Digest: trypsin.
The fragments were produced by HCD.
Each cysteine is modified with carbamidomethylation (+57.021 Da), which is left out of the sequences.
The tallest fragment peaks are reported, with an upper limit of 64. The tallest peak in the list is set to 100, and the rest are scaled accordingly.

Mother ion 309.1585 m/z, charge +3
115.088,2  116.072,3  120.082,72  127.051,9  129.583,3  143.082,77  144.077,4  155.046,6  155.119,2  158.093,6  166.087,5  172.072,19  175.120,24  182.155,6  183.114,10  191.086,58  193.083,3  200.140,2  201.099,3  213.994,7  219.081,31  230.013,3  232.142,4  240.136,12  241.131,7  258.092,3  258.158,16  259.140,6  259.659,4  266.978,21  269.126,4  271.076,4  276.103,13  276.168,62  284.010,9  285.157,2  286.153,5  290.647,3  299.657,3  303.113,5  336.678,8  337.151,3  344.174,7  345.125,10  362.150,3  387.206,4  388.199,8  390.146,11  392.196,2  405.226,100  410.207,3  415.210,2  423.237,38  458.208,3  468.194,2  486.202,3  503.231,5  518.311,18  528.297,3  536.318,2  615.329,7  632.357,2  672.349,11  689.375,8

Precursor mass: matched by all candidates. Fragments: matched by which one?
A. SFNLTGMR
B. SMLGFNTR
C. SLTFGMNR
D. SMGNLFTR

It's D: SMGNLFTR. Totals of matched b and y ions: 1 for A, 3 for B, 1 for C and 8 for D.

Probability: 0.99
Peak labels: Imm-F 120.082 | y2-H2O²⁺ 129.583 | internal GN-CO 144.077 | y1-NH3 158.093 | internal GN 172.072 | y1 175.120 | a2 191.086 | b2 219.081 | b3-H2O 258.092 | y2-H2O 258.158 | y2-NH3 259.140 | y4-H2O²⁺ 259.659 | b3 276.103 | y2 276.168 | internal GNL 285.157 | internal MGN 303.113 | a4 362.150 | b4 390.146 | y3-H2O 405.226 | y3 423.237 | b5-NH3 486.202 | b5 503.231 | y4-H2O 518.311 | y4 536.318 | y5-H2O 632.357 | y6-H2O 689.375